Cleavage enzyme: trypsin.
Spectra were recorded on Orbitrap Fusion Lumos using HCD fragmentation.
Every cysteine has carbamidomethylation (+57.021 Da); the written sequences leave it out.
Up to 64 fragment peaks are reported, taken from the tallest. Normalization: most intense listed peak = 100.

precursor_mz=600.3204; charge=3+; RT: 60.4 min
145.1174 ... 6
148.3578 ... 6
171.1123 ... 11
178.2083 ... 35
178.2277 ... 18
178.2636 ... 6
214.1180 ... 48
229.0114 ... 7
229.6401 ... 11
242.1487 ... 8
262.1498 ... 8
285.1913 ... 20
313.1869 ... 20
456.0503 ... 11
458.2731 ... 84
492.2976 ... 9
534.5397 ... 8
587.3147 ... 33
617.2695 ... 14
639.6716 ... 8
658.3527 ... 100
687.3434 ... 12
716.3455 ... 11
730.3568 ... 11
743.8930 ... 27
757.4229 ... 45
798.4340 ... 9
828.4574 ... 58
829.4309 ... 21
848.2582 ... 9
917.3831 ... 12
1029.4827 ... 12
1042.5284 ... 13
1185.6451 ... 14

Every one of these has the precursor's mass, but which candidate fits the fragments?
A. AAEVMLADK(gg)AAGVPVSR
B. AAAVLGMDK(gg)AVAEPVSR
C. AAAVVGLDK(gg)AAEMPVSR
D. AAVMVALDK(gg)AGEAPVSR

Answer: B
Match counts for b and y ions: 3 for A, 12 for B, 6 for C and 5 for D.

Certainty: near certain, 99%
Identified fragments:
  171.1123 int AV
  214.1180 b3
  229.6401 y4^2
  242.1487 int AAV
  262.1498 y2
  285.1913 a4
  313.1869 b4
  458.2731 y4
  587.3147 y5
  658.3527 y6
  687.3434 y12^2
  743.8930 y13^2
  757.4229 y7
  828.4574 y8
  1042.5284 b10